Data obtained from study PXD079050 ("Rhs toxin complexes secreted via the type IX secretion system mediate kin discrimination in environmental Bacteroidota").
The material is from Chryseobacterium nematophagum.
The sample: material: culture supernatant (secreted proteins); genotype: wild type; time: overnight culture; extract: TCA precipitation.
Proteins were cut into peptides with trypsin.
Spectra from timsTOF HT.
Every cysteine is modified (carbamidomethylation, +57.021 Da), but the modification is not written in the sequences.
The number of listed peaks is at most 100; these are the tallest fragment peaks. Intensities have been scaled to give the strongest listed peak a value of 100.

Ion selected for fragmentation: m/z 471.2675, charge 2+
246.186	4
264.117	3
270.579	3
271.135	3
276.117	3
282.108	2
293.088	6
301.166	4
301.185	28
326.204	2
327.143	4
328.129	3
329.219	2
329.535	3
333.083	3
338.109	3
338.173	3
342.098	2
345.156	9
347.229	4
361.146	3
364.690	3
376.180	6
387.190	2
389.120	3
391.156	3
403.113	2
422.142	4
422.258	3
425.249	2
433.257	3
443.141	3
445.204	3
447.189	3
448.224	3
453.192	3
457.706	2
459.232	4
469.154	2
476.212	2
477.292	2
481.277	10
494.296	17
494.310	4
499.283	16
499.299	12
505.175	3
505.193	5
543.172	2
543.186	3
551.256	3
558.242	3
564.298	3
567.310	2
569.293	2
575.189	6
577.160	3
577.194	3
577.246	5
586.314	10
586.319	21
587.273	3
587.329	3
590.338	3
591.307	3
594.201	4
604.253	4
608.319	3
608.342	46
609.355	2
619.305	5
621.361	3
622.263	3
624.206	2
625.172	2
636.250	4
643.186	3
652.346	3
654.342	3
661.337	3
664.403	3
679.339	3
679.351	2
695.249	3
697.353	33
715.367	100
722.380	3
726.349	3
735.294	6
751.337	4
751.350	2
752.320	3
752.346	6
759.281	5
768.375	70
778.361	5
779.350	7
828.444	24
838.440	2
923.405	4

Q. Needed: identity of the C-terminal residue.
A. Lysine, symbol K.

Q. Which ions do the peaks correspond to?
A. 301.185 (y3), 481.277 (y5-H2O), 499.283 (y5), 569.293 (y6-NH3), 586.319 (y6), 697.353 (y7-H2O), 715.367 (y7), 828.444 (y8)

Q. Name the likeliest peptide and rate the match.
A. LIESPTPGK
Confidence: high, 99%
Lower-ranked matches: none

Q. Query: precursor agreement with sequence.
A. The computed m/z is 471.2687; the error is therefore -2.7 ppm.

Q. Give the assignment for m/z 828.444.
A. The peak at m/z 828.444 belongs to y8, i.e. the last 8 residues (IESPTPGK), charge 1+.

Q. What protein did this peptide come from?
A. Streptolysin O (D1631_01235, A0A3M7TEM6), residues 138 to 146 (not unique: other genes encoding it, 1).

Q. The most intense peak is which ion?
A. mz=715.367; ion=y7; description=the last 7 residues (ESPTPGK), charge 1+